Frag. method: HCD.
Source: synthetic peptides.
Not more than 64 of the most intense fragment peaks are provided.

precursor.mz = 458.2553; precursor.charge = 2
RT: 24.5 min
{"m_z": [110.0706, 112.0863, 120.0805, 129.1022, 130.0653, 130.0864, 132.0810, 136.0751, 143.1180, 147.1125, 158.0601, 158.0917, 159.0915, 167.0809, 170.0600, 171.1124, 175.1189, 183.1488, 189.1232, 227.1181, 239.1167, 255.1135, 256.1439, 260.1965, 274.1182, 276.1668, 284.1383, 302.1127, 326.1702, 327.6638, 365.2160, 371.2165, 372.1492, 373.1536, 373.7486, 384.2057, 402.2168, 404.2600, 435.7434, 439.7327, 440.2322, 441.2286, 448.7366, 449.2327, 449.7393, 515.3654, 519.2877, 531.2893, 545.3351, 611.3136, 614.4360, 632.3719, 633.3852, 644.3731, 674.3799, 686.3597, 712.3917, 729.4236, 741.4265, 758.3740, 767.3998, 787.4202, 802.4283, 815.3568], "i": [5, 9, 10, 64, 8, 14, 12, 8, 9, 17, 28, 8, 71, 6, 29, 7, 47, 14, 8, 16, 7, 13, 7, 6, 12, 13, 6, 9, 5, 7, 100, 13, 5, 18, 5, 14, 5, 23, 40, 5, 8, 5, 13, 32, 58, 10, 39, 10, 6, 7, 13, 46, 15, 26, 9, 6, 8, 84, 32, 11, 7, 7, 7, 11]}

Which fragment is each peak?
175.1189 y1 +R
276.1668 y2 +T
404.2600 y3 +K
519.2877 y4 +D
632.3719 y5 +L
729.4236 y6 +P
365.2160 y6++
284.1383 b2 +WP
158.0917 y1-NH3
712.3917 y6-NH3
256.1439 a2
449.7393 precursor-NH3++
326.1702 internal-PLD
112.0863 imm(R-NH3)
159.0915 imm(W)

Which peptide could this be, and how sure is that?
WPLDKTR
Chance of being right: 0.99

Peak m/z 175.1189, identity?
The peak at m/z 175.1189 is the ion y1, which here means the last residue (R), charge 1+.

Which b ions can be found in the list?
b2.

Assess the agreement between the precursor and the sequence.
The error is -1.5 ppm relative to the theoretical m/z of 458.2560.